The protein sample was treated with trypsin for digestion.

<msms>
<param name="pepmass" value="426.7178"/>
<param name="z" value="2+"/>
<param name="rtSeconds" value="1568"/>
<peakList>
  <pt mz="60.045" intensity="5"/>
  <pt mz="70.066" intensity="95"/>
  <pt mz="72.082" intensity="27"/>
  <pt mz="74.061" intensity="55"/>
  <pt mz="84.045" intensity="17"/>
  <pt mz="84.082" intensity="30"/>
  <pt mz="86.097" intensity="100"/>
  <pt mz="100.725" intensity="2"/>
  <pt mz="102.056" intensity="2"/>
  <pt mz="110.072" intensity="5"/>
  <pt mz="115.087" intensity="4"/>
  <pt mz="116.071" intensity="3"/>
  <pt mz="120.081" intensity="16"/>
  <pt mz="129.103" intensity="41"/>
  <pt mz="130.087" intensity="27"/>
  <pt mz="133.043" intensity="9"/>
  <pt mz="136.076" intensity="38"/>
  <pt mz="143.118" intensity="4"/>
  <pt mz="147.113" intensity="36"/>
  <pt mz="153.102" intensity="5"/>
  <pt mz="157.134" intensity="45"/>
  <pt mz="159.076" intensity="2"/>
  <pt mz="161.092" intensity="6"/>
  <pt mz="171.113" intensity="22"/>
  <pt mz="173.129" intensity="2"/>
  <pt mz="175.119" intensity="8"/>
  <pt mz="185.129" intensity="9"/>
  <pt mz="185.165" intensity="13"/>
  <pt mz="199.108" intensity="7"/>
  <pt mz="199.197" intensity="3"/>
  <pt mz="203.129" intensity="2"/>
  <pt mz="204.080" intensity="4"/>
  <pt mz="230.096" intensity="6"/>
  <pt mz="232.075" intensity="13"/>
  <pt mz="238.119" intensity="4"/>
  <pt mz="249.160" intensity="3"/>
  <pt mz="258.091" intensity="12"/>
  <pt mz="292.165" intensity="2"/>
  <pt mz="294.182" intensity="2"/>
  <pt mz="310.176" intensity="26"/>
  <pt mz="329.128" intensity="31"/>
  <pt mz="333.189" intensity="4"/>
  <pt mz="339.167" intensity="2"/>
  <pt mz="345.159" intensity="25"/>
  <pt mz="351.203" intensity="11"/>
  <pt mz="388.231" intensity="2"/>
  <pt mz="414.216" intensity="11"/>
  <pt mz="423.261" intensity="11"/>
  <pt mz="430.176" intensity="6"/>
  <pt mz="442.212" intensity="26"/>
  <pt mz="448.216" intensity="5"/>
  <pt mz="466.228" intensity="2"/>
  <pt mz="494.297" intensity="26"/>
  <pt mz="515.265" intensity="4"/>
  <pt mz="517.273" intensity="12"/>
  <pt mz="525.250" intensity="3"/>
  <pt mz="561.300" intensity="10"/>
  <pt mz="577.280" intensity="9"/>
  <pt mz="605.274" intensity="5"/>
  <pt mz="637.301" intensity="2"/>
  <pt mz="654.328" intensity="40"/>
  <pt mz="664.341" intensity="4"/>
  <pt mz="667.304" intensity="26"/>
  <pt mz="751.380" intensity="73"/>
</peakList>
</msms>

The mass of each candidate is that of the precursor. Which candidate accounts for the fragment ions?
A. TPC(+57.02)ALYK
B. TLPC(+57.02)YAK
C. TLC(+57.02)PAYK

Choose A, TPC(+57.02)ALYK. Totals of matched b and y ions: 8 for A, 2 for B and 3 for C.

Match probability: 99%
Ion assignments: 147.113 y1 +K, 310.176 y2 +Y, 423.261 y3 +L, 494.297 y4 +A, 654.328 y5 +C(+57.02), 751.380 y6 +P, 199.108 b2 +TP, 430.176 b4 +C(+57.02)A, 129.103 y1-18, 130.087 y1-17, 292.165 y2-18, 637.301 y5-17, 525.250 b5-18, 74.061 a1, 171.113 a2, 157.134 int(AL-28), 185.129 int(AL), 204.080 int(C(+57.02)A-28), 230.096 int(PC(+57.02)-28), 232.075 int(C(+57.02)A), 258.091 int(PC(+57.02)), 329.128 int(PC(+57.02)A), 345.159 int(C(+57.02)AL), 442.212 int(PC(+57.02)AL), 605.274 int(PC(+57.02)ALY), 70.066 imm. P, 84.082 imm. K-17, 86.097 imm. L/I, 133.043 imm. C(cam), 136.076 imm. Y